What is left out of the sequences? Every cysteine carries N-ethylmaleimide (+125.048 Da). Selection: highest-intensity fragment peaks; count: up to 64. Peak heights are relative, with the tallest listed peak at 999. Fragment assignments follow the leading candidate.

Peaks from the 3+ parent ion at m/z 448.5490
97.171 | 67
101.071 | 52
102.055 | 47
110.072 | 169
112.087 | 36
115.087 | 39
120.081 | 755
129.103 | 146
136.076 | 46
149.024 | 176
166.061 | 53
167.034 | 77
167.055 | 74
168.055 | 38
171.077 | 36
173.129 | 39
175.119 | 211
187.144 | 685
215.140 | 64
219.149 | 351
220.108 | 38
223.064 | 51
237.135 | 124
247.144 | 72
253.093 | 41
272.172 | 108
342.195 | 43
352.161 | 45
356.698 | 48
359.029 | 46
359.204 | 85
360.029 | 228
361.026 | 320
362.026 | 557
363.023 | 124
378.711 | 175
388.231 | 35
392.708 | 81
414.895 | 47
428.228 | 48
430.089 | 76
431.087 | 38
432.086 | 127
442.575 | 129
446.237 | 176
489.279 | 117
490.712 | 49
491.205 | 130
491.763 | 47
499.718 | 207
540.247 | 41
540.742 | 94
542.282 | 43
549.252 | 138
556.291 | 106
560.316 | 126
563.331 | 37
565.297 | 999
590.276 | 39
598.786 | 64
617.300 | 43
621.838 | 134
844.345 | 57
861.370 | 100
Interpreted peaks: {"immonium H": 110.072, "immonium R-NH3": 112.087, "immonium F": 120.081, "y1": 175.119, "a2": 219.149, "b2": 247.144, "y2": 272.172, "VHD internal": 352.161, "y3": 359.204, "y4-H2O": 428.228, "y4": 446.237, "y9-H2O^2": 490.712, "y9-NH3^2": 491.205, "y9^2": 499.718, "y10-H2O^2": 540.247, "y10-NH3^2": 540.742, "y10^2": 549.252, "y11-NH3^2": 590.276, "y11^2": 598.786, "y6": 617.300, "y8-NH3": 844.345, "y8": 861.370}
Peptide: FVVHDQ[Deamidated]GNSSPR - 90%; FVVHDQGN[Deamidated]SSPR - 5%
The peaks do not settle the modification site.
Theoretical neutral mass: 1342.6266 Da
Error: -1.0 ppm
Cleavages seen: 9 of 11
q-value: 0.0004
Source protein: Secretory 24CD, isoform C (Sec24CD, M9PC99)
Position in protein: 461-472
Neutral mass: 1342.625 Da

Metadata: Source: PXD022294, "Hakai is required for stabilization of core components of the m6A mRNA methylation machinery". In terms of species, the sample is from Drosophila melanogaster. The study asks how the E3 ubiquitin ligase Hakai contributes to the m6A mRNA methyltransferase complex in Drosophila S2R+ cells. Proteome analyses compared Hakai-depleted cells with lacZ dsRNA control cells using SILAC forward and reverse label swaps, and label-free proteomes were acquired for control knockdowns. Recorded for this sample: strain: S2R+; material: cells; genotype: control knockdown (lacZ dsRNA). The peptides result from digestion with trypsin. Instrument = Q Exactive Plus; fragmentation = HCD.